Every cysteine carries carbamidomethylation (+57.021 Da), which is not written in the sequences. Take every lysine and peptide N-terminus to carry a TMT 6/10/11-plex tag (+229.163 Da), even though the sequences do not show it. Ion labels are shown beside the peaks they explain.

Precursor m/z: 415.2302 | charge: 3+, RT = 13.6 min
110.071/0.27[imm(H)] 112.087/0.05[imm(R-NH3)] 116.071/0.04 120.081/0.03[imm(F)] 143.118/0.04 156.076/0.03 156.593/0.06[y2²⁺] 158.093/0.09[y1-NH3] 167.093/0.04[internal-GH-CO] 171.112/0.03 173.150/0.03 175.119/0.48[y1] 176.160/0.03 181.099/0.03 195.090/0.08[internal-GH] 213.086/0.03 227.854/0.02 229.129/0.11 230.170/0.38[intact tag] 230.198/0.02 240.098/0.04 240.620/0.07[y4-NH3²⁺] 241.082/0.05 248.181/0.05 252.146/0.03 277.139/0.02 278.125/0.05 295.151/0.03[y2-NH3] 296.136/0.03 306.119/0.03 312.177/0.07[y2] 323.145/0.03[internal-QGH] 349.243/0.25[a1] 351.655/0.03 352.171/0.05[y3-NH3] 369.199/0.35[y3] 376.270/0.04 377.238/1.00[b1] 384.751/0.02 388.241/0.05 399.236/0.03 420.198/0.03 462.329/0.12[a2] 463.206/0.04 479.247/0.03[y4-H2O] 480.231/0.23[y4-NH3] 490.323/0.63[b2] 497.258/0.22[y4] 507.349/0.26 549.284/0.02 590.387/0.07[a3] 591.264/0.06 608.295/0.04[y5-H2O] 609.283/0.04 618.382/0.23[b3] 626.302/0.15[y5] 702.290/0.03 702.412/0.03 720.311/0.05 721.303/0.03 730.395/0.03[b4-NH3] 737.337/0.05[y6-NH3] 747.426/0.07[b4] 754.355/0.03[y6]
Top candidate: FLQEQGHR, very high, 99%
Formula: C52[13C]4H87N16[15N]O15 | Precursor error: +1.3 ppm | Explained intensity: 78% | Backbone bonds with an ion: 7 of 7 | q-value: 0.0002 | Source protein: Complement component C8 gamma chain (C8G, P07360) | Residues: 62-69 | Taxon: Homo sapiens | Observed mass: 1242.669 Da

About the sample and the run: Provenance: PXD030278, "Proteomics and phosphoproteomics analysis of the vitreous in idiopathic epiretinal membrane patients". Species of origin: Homo sapiens. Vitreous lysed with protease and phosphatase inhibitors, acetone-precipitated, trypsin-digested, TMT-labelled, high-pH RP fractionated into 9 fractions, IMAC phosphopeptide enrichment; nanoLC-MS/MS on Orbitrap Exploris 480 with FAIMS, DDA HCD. For digestion, trypsin was used. Mass spectrometer: Orbitrap Exploris 480. Fragmentation method: HCD.